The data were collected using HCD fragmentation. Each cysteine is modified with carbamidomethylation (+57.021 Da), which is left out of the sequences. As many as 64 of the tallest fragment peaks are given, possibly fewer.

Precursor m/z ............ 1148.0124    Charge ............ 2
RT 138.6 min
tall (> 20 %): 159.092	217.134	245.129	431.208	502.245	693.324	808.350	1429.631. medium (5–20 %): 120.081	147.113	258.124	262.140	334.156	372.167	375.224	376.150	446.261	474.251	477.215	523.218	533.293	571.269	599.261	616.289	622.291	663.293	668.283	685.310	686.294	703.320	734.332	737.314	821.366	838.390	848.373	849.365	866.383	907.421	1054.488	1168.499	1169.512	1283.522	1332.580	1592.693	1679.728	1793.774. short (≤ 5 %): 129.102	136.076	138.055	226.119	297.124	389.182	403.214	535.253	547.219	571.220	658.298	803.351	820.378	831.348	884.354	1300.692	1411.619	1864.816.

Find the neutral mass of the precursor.
In daltons, 2294.010, from (m/z − 1.00728) × 2.

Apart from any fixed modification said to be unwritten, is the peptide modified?
No modification to report.

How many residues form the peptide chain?
Number of residues: 19.

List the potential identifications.
PFWANSYPYDFVDCSAIDK
Match confidence: 99%

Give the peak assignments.
y1 (147.113); y2 (262.140); y3 (375.224); y4 (446.261); y5 (533.293); y6 (693.324); y7 (808.350); y8 (907.421); y9 (1054.488); y10 (1169.512); y11 (1332.580); y12 (1429.631); y13 (1592.693); y14 (1679.728); y15 (1793.774); y16 (1864.816); b2 (245.129); b3 (431.208); b4 (502.245); b5 (616.289); b6 (703.320); b7 (866.383); y1-H2O (129.102); y12-H2O (1411.619); b5-NH3 (599.261); b6-H2O (685.310); b6-NH3 (686.294); b7-H2O (848.373); b7-NH3 (849.365); a2 (217.134); a3 (403.214); a4 (474.251); a7 (838.390); internal WA (258.124); internal FW (334.156); internal WAN (372.167); internal PYD (376.150); internal PYDF (523.218); internal PYDFV (622.291); internal PYDFVD (737.314); Imm-F (120.081); Imm-Y (136.076); Imm-W (159.092)

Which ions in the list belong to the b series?
b2, b3, b4, b5, b6 and b7.

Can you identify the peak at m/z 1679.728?
Peak m/z 1679.728 -> y14: the last 14 residues (SYPYDFVDCSAIDK), charge 1+.